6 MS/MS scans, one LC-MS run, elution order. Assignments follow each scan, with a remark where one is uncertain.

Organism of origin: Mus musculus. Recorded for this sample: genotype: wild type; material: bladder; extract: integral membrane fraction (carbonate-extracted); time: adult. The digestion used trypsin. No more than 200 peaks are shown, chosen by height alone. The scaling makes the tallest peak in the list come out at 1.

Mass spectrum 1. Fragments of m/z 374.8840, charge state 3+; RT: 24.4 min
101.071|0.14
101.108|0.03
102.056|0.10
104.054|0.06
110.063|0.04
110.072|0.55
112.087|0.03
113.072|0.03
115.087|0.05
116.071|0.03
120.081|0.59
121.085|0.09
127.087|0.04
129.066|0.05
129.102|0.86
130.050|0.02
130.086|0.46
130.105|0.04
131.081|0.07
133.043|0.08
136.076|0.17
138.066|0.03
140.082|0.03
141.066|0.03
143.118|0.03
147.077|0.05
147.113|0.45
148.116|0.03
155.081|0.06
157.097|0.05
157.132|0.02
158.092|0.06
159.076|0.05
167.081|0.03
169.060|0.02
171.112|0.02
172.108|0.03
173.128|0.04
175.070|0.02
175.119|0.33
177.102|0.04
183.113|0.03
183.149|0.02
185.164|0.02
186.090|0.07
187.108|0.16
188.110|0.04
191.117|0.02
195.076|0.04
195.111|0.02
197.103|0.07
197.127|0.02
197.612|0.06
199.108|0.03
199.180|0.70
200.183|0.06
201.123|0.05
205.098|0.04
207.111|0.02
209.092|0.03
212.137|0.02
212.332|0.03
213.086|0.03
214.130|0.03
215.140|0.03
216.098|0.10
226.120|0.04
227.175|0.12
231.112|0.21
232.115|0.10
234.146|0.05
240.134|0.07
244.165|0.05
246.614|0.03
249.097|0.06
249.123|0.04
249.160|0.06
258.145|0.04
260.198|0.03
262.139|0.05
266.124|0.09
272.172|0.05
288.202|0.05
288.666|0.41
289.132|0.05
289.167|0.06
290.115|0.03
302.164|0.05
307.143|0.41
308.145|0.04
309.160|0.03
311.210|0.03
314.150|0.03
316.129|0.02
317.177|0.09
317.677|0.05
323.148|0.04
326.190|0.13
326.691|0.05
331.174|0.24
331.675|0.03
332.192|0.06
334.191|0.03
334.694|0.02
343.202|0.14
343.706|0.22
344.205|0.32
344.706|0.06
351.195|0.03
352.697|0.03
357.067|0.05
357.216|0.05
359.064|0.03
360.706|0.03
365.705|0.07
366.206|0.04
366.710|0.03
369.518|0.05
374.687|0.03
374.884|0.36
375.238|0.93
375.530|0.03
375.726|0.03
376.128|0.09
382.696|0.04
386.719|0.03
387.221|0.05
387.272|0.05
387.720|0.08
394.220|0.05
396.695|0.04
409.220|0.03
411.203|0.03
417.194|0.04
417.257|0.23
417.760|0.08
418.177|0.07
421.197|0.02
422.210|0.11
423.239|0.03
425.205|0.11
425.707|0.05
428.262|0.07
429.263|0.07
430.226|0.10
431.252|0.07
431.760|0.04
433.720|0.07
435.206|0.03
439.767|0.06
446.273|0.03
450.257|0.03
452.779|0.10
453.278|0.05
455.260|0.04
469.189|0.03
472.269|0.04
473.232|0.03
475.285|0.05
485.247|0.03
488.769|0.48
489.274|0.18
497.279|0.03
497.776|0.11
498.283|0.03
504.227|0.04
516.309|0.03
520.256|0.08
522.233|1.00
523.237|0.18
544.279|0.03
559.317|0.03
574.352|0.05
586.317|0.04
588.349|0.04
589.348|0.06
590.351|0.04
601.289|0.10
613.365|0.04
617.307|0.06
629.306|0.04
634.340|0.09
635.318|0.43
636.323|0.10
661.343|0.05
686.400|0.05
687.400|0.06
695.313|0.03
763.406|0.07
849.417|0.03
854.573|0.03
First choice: GRPRPSPLDK
Conf.: 90%
Next best: none close
Modified residues: none
Theoretical neutral mass: 1121.6305 Da
Precursor error: -0.3 ppm
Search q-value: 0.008
Taxon: Mus musculus
Identified fragments:
imm K 101.108
imm R-NH3 112.087
y1-H2O 129.102
y1-NH3 130.086
y1-H2O isotope 130.105
y1 147.113
y1 isotope 148.116
b2-NH3 197.103
b2 214.130
b4++ 234.146
y2 262.139
b6-H2O++ 317.177
b6-H2O++ isotope 317.677
b6++ 326.190
b6++ isotope 326.691
y3-H2O 357.216
b7-H2O++ 365.705
b7-H2O++ isotope 366.206
b7-H2O++ 2nd isotope 366.710
prec+++ 374.884
b8++ 431.252
b4-NH3 450.257
y8++ 455.260
y4 472.269
b9++ 488.769
b9++ isotope 489.274
y5 559.317
b6-NH3 634.340

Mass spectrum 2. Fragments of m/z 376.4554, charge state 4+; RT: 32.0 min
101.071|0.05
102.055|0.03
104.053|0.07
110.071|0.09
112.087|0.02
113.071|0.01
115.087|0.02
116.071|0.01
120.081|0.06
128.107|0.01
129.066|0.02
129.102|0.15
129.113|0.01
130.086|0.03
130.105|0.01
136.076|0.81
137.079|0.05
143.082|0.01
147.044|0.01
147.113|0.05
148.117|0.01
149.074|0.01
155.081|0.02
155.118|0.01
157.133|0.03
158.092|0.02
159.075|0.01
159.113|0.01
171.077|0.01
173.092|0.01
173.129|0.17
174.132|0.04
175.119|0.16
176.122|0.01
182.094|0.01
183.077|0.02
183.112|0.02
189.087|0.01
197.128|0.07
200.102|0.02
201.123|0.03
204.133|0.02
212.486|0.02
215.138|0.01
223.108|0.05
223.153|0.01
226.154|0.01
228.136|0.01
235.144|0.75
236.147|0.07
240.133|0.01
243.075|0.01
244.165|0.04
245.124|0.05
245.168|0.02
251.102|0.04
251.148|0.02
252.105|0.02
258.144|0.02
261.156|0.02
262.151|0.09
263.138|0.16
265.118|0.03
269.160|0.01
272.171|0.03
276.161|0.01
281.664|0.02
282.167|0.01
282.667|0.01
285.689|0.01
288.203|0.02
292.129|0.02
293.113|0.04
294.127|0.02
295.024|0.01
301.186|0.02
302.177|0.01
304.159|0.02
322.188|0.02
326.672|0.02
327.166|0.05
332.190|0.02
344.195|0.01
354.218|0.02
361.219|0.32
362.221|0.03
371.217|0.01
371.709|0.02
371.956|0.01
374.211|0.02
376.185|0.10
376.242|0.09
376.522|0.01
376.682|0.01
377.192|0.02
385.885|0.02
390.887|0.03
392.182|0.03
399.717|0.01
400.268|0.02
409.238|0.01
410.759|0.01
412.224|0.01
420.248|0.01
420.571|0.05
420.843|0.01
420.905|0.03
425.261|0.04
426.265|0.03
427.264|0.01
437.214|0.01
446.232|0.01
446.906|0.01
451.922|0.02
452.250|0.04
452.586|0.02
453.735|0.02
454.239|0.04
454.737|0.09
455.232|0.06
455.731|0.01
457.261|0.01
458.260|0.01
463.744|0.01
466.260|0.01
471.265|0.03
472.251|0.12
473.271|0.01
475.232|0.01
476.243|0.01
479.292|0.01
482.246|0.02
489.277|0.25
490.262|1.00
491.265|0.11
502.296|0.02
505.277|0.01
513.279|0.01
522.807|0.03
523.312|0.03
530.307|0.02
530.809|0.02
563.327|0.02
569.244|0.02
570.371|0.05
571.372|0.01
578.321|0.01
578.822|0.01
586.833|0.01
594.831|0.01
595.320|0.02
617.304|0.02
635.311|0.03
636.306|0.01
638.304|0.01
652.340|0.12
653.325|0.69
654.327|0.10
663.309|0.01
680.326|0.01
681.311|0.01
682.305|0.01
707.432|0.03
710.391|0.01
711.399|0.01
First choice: MQAQSHLHGIKPR
Conf.: 90%
Next best: none close
Modified residues: none
Theoretical neutral mass: 1501.7936 Da
Precursor error: -0.7 ppm
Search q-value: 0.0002
Taxon: Mus musculus
Identified fragments:
imm Q 101.071
imm M 104.053
imm H 110.071
imm R-NH3 112.087
imm R 129.113
y1-NH3 158.092
y1 175.119
y1 isotope 176.122
b2-NH3 243.075
y2 272.171
y5++ 285.689
y6++ 354.218
prec-H2O++++ 371.956
y3 400.268
y7++ 410.759
y8++ 479.292
y9++ 522.807
y9++ isotope 523.312
y5 570.371
y5 isotope 571.372
y10-NH3++ 578.321
y10-NH3++ isotope 578.822
y10++ 586.833
y6 707.432

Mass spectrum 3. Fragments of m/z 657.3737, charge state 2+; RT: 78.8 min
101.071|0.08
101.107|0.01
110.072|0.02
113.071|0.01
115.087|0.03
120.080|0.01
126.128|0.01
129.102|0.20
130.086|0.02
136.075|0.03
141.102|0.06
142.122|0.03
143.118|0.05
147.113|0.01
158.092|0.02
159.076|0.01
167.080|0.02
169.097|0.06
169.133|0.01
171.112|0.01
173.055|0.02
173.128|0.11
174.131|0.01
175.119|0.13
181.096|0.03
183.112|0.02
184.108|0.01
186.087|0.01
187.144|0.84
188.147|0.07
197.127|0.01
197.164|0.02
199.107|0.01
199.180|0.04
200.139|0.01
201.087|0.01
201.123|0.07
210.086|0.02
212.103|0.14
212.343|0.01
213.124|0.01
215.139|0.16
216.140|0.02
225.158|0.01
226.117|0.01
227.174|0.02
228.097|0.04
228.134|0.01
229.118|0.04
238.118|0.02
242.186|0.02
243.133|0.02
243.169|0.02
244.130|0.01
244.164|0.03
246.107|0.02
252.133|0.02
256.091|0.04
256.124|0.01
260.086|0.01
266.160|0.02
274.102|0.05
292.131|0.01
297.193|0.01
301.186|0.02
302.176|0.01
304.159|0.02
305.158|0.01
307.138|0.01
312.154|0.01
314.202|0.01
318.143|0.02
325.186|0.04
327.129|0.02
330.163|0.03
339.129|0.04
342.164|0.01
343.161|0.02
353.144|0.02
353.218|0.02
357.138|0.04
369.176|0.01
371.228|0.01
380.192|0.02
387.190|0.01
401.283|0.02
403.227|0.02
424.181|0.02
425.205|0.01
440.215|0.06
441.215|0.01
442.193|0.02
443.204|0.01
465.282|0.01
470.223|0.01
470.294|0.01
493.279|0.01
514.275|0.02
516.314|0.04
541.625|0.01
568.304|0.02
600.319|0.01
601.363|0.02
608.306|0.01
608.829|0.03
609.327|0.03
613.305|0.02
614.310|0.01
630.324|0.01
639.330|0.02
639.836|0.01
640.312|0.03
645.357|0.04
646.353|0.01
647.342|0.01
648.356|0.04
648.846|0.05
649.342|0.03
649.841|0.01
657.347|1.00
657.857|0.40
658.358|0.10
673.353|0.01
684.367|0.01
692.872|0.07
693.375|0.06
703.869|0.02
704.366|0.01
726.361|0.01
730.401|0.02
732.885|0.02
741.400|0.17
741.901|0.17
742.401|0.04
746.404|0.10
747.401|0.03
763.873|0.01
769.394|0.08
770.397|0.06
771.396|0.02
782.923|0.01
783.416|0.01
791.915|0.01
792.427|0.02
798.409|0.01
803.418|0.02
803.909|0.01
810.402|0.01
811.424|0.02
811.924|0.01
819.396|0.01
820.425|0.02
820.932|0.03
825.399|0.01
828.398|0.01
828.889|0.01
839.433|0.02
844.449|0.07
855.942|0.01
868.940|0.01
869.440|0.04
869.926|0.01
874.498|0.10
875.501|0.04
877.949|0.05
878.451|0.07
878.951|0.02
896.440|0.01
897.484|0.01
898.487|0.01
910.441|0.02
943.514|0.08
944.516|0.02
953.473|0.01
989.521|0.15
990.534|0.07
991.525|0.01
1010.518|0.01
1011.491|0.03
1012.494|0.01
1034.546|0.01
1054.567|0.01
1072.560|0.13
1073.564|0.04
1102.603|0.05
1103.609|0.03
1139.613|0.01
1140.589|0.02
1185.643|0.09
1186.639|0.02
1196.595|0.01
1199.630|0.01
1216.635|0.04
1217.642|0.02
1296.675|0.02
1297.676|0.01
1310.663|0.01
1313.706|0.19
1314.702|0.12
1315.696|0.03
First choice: KLEVNEAELLR
Conf.: 90%
Next best: none close
Modified residues: none
Theoretical neutral mass: 1312.7351 Da
Precursor error: -1.7 ppm
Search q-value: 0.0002
Taxon: Mus musculus
Identified fragments:
a1 101.107
y1-NH3 158.092
y1 175.119
b2-NH3 225.158
b2 242.186
y5++ 301.186
b3-H2O 353.218
b3 371.228
y3 401.283
b4 470.294
y5 601.363
y6 730.401
y7 844.449
b8-NH3 896.440
y8 943.514
y8 isotope 944.516
y9 1072.560
y9 isotope 1073.564
b10 1139.613
y10 1185.643
y10 isotope 1186.639
Another precursor seems to contribute: KIYQNIQDGSLDLNAAESGVQHKPSAPQGGR (5+), giving y5 514.275, y8 769.394, y9 897.484, y10 1034.546

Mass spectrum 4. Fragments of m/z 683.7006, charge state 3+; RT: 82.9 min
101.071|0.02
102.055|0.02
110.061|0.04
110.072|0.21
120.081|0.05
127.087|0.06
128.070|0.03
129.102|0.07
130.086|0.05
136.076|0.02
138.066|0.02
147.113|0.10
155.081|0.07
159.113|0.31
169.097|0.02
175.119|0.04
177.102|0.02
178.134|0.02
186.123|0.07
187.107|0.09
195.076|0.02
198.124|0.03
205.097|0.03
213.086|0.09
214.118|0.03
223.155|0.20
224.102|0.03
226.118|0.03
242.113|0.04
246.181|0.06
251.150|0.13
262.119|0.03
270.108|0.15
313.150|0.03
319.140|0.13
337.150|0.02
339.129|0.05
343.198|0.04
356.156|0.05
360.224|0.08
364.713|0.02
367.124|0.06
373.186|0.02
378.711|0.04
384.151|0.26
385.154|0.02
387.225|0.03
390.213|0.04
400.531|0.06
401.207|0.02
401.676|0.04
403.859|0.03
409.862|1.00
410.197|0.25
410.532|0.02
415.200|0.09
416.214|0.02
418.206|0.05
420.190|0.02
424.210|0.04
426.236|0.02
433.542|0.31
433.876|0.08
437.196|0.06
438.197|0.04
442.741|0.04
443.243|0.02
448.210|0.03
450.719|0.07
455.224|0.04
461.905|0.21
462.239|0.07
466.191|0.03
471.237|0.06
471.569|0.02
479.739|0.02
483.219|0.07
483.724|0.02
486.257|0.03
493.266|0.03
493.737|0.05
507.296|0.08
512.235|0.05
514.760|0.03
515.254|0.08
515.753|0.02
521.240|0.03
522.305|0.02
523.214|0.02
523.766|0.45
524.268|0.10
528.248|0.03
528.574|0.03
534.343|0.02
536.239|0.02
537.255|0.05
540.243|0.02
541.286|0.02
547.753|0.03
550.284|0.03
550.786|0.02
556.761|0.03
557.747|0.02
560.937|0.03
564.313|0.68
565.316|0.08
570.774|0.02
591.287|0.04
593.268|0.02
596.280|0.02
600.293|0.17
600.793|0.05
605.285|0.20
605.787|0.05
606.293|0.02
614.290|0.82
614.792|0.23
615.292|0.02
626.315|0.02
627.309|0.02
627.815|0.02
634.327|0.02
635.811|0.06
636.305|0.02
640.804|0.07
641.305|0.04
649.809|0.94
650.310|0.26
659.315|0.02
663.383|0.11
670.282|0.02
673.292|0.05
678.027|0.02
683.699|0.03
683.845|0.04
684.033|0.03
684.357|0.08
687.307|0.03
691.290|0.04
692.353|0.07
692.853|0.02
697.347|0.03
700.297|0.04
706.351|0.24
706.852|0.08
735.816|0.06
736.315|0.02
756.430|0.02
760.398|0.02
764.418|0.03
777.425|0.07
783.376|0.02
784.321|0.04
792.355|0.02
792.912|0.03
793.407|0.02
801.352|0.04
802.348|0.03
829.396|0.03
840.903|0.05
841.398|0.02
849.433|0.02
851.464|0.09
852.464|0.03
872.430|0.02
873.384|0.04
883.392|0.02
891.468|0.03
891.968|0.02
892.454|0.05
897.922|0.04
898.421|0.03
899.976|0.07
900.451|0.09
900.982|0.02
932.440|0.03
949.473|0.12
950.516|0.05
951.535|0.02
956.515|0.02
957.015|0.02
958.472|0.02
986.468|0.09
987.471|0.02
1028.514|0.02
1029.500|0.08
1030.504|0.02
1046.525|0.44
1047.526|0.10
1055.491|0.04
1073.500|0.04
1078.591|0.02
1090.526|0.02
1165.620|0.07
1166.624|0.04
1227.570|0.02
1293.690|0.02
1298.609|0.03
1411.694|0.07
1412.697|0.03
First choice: HITLGPHQSQVSTEVIFR
Conf.: 90%
Next best: none close
Modified residues: none
Theoretical neutral mass: 2048.0803 Da
Precursor error: -0.2 ppm
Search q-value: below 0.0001
Taxon: Mus musculus
Identified fragments:
imm Q 101.071
imm E 102.055
imm H 110.072
imm F 120.081
y1 175.119
a2 223.155
b2 251.150
b7++ 378.711
y7++ 426.236
b8++ 442.741
b8++ isotope 443.243
b9++ 486.257
b5 522.305
y4 534.343
b10-H2O++ 541.286
b10++ 550.284
b10++ isotope 550.786
b12-H2O++ 634.327
y5 663.383
prec-NH3+++ 678.027
prec+++ 683.699
prec+++ isotope 684.033
y14++ 792.912
y14++ isotope 793.407
y7 851.464
y7 isotope 852.464
y16-NH3++ 891.468
y16-NH3++ isotope 891.968
y16++ 899.976
y17++ 956.515
y17++ isotope 957.015
y9 1078.591
y10 1165.620
y10 isotope 1166.624
y11 1293.690

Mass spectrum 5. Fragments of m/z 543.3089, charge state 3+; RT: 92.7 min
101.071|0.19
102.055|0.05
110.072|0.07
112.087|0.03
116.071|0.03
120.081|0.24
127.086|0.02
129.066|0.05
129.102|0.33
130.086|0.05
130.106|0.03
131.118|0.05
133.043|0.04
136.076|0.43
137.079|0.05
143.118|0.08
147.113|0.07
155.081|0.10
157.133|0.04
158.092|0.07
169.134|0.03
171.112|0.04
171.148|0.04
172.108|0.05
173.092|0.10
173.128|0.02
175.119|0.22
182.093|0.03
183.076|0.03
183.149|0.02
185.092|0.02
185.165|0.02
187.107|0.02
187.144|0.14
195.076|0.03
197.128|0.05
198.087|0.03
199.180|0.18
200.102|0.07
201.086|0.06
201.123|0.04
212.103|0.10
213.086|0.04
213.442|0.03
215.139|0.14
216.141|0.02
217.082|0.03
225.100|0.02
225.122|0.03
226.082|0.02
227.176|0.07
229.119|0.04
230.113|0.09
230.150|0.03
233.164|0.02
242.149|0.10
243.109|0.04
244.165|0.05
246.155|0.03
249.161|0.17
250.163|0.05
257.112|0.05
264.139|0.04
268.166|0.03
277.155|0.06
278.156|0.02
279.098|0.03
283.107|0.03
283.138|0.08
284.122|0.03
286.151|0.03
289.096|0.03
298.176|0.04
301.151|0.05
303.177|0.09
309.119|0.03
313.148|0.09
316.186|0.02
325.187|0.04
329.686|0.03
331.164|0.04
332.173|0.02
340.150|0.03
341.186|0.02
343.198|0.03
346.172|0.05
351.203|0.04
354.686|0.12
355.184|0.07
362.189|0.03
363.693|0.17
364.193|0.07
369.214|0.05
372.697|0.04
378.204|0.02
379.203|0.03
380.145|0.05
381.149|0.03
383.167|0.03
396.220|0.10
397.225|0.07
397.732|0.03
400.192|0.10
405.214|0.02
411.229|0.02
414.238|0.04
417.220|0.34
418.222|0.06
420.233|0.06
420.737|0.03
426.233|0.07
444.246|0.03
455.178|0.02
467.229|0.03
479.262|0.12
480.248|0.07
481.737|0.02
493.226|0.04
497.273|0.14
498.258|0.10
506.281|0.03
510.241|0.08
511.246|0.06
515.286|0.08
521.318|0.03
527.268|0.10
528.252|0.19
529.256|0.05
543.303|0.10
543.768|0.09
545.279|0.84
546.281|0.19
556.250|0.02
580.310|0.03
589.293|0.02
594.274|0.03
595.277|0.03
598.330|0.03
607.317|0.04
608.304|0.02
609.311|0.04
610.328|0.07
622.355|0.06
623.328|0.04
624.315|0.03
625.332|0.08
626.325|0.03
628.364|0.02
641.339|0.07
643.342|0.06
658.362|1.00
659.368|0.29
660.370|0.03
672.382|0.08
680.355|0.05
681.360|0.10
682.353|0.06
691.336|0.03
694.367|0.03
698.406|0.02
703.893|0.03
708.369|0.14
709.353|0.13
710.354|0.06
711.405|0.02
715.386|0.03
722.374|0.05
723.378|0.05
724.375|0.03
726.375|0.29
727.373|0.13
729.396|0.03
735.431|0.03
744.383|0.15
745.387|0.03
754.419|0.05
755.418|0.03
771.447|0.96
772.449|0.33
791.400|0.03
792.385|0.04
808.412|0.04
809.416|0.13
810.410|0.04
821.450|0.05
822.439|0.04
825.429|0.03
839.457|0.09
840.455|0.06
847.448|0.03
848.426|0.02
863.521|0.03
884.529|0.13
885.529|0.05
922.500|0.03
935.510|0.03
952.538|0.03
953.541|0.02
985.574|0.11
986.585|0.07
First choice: QATLTQTLLIQNGAR
Conf.: 99%
Next best: none close
Modified residues: none
Theoretical neutral mass: 1626.9053 Da
Precursor error: -0.3 ppm
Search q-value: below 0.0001
Taxon: Mus musculus
Identified fragments:
a1 101.071
imm R-NH3 112.087
internal GA 129.066
internal AT-H2O 155.081
y1-NH3 158.092
a2 172.108
internal AT 173.092
y1 175.119
b2-H2O 182.093
b2-NH3 183.076
internal TL-CO 187.144
internal TL-H2O 197.128
internal LL-CO 199.180
b2 200.102
internal TQ-H2O 212.103
internal TL 215.139
internal TL isotope 216.141
internal LL 227.176
internal TQ 230.113
internal IQ 242.149
internal QN 243.109
y2 246.155
b3-H2O 283.138
b3-NH3 284.122
y3-NH3 286.151
internal TLT-H2O 298.176
b3 301.151
y3 303.177
internal TQT-H2O 313.148
internal TLT 316.186
internal LTQ-H2O 325.187
y6++ 329.686
internal TQT 331.164
internal LTQ 343.198
b4-H2O 396.220
y4-NH3 400.192
b4 414.238
y4 417.220
y4 isotope 418.222
internal TLTQ 444.246
b5-H2O 497.273
b5-NH3 498.258
b5 515.286
y5-NH3 528.252
y5-NH3 isotope 529.256
y5 545.279
y5 isotope 546.281
b6-H2O 625.332
y6-NH3 641.339
b6 643.342
y6 658.362
y6 isotope 659.368
y6 2nd isotope 660.370
b7-H2O 726.375
b7-H2O isotope 727.373
b7 744.383
b7 isotope 745.387
y7-NH3 754.419
y7-NH3 isotope 755.418
y7 771.447
y7 isotope 772.449
b8-H2O 839.457
b8-H2O isotope 840.455
y8 884.529
y8 isotope 885.529
b9-H2O 952.538
b9-H2O isotope 953.541
y9 985.574
y9 isotope 986.585

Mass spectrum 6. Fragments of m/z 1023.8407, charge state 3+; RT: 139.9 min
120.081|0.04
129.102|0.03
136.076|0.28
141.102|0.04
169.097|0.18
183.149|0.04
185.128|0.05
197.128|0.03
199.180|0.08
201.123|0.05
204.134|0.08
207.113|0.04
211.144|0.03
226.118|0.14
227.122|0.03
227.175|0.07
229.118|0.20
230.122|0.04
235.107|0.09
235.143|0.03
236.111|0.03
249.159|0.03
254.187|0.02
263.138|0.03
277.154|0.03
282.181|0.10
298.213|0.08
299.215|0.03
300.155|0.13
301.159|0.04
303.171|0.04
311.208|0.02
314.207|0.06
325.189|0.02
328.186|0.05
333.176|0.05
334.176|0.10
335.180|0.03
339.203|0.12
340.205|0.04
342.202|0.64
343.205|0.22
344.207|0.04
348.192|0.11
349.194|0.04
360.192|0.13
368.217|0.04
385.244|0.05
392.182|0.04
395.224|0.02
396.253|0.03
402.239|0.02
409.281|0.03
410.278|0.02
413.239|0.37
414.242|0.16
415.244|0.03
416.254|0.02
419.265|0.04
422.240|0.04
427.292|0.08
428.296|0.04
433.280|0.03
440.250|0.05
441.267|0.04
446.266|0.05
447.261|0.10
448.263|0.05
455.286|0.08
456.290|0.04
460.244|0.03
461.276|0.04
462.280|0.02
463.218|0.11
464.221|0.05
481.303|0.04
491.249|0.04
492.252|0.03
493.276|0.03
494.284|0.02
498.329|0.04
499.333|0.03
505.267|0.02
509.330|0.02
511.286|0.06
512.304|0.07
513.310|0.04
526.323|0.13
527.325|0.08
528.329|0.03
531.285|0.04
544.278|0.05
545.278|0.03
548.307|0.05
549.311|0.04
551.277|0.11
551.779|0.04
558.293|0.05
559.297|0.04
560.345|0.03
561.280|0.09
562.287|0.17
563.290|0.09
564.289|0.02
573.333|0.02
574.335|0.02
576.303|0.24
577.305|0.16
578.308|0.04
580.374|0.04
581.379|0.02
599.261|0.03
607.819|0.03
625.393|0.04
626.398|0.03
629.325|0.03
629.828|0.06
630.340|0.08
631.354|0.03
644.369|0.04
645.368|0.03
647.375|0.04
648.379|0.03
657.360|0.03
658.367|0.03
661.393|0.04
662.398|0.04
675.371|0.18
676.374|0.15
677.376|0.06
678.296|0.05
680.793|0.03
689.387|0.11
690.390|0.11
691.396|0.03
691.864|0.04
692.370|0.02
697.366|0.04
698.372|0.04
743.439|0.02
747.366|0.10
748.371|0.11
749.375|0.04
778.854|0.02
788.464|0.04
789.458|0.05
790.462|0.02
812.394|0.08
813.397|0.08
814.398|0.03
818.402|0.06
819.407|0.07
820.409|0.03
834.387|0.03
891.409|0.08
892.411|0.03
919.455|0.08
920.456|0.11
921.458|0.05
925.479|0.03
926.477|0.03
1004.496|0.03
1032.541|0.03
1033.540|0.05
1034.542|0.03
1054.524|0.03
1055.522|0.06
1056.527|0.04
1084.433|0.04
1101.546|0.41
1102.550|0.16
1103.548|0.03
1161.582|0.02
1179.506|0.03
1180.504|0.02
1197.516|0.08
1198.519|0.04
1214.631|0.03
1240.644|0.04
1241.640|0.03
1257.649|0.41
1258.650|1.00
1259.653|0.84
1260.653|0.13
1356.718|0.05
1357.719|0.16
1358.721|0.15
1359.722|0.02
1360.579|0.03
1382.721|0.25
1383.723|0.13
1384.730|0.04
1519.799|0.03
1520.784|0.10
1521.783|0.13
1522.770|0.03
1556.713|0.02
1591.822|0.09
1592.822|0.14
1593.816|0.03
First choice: TSSGGFGGNDGFLYLTLPALPLGGVGNSGMGR
Conf.: 60%
Next best: none close
Identified fragments:
imm F 120.081
imm Y 136.076
internal LPA 282.181
internal PLGG 325.189
y12++ 551.277
y12++ isotope 551.779
y13++ 607.819
y7 678.296
y15++ 691.864
y15++ isotope 692.370
y9 834.387
y10 891.409
y10 isotope 892.411
y11 1004.496
b12 1084.433
y12 1101.546
y12 isotope 1102.550
y12 2nd isotope 1103.548
b13-H2O 1179.506
b13-H2O isotope 1180.504
b13 1197.516
b13 isotope 1198.519
y13 1214.631
b14 1360.579
y15 1382.721
y15 isotope 1383.723
y15 2nd isotope 1384.730
b16-H2O 1556.713